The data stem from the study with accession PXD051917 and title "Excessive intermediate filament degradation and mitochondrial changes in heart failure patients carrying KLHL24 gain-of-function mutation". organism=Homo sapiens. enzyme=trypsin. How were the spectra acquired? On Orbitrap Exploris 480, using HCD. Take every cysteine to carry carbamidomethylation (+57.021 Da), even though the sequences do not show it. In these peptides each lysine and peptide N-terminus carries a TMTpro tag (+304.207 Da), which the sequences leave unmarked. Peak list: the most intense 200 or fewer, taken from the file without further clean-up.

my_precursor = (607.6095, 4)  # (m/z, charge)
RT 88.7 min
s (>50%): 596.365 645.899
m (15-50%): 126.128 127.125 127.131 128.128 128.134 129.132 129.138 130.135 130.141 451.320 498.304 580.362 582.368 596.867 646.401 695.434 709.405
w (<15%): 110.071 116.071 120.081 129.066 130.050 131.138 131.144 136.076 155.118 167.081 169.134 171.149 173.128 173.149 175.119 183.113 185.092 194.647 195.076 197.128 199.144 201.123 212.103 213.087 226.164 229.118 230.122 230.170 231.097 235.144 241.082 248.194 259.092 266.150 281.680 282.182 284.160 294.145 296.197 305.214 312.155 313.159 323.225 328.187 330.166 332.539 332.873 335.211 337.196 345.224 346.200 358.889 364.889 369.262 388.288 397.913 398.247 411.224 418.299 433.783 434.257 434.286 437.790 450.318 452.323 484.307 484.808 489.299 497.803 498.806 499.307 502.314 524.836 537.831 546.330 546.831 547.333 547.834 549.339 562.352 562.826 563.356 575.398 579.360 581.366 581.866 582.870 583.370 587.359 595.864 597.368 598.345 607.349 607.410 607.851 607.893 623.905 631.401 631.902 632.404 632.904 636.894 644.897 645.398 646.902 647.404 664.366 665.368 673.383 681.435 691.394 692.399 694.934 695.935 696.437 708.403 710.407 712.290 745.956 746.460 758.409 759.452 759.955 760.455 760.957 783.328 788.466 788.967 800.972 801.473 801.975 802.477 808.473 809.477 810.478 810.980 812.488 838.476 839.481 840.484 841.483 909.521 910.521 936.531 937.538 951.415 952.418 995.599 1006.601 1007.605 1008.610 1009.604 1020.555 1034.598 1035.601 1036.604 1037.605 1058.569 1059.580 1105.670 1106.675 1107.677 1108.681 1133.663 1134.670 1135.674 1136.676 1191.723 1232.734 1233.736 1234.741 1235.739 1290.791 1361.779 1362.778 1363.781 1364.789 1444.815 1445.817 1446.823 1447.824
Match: EKEPVVVETVEEK
Conf.: 0.99
Molecular formula: C90[13C]21H186N18[15N]6O34
Monoisotopic mass: 2426.4090 Da
Precursor mass error: -0.0 ppm
Cleavages seen: 12 of 12
From protein: Large ribosomal subunit protein mL50 (MRPL50, Q8N5N7)
Protein's organism: Homo sapiens
Neutral mass: 2426.409 Da
Peak annotations: 126.128 = reporter; 127.125 = reporter; 127.131 = reporter; 128.128 = reporter; 128.134 = reporter; 129.132 = reporter; 129.138 = reporter; 130.135 = reporter; 130.141 = reporter; 131.138 = reporter; 131.144 = reporter; 169.134 = internal-PV-28; 171.149 = internal-VV-28; 173.128 = internal-TV-28; 183.113 = internal-TV-18; 197.128 = internal-PV; 199.144 = internal-VV; 201.123 = internal-TV; 213.087 = internal-ET-18; 226.164 = y1^2; 229.118 = internal-VE; 230.122 = internal-VE iso1; 231.097 = internal-ET; 241.082 = internal-EE-18; 259.092 = internal-EE; 281.680 = y2-18^2; 282.182 = y2-18^2 iso1; 296.197 = internal-PVV; 305.214 = whole tag; 312.155 = internal-VET-18; 313.159 = internal-VET-18 iso1; 328.187 = internal-VVE; 330.166 = internal-VET; 346.200 = y3-18^2; 433.783 = b2^2; 434.257 = b1; 434.286 = b2^2 iso1; 451.320 = y1; 452.323 = y1 iso1; 489.299 = b3-18^2; 498.304 = b3^2; 498.806 = b3^2 iso1; 499.307 = b3^2 iso2; 537.831 = b4-18^2; 546.831 = b4^2; 547.333 = b4^2 iso1; 547.834 = b4^2 iso2; 562.352 = y2-18; 563.356 = y2-18 iso1; 580.362 = y2; 581.366 = y2 iso1; 587.359 = b5-18^2; 596.365 = b5^2; 596.867 = b5^2 iso1; 597.368 = b5^2 iso2; 636.894 = b6-18^2; 645.899 = b6^2; 646.401 = b6^2 iso1; 646.902 = b6^2 iso2; 647.404 = b6^2 iso3; 691.394 = y3-18; 692.399 = y3-18 iso1; 695.434 = b7^2; 695.935 = b7^2 iso1; 696.437 = b7^2 iso2; 708.403 = y10-17^2; 709.405 = y3; 710.407 = y3 iso1; 759.955 = b8^2; 760.455 = b8^2 iso1; 760.957 = b8^2 iso2; 801.473 = b9-18^2; 801.975 = b9-18^2 iso1; 802.477 = b9-18^2 iso2; 808.473 = y4; 809.477 = y4 iso1; 810.478 = b9^2; 810.980 = b9^2 iso1; 909.521 = y5; 910.521 = y5 iso1; 995.599 = b3; 1020.555 = y6-18; 1191.723 = b5; 1290.791 = b6